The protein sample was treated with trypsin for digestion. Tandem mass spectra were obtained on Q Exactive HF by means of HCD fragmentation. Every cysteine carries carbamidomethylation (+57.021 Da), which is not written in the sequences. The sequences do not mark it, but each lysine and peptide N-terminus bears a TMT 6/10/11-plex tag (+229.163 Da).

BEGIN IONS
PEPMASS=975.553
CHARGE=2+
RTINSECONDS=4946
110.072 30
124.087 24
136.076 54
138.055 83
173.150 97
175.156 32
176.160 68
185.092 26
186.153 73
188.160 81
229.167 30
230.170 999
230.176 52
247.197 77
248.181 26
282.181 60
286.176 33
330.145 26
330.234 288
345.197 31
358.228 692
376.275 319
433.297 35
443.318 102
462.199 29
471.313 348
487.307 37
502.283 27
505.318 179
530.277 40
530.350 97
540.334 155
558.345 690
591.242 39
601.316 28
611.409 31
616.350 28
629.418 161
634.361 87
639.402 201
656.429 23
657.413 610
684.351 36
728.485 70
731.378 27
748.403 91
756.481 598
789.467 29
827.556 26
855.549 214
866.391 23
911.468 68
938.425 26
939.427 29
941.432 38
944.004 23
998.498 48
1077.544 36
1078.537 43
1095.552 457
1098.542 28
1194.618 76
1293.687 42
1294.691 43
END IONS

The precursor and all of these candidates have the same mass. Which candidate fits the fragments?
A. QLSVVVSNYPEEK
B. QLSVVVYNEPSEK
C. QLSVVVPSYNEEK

Pick C, QLSVVVPSYNEEK. Matches (b and y ions) = 12 for A, 11 for B and 15 for C.

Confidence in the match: high
Annotated peaks: immonium Y (136.076) | int. PS (185.092) | whole tag (230.170) | int. SVV (286.176) | a1 (330.234) | b1 (358.228) | y1 (376.275) | a2 (443.318) | int. PSYN (462.199) | b2 (471.313) | y2-18 (487.307) | y2 (505.318) | a3 (530.350) | b3-18 (540.334) | b3 (558.345) | int. PSYNE (591.242) | y3-18 (616.350) | a4 (629.418) | y3 (634.361) | b4-18 (639.402) | b4 (657.413) | a5 (728.485) | y4-17 (731.378) | y4 (748.403) | b5 (756.481) | a6 (827.556) | b6 (855.549) | y5 (911.468) | y6 (998.498) | y7-18 (1077.544) | y7 (1095.552) | y8 (1194.618) | y9 (1293.687) | y9 iso1 (1294.691)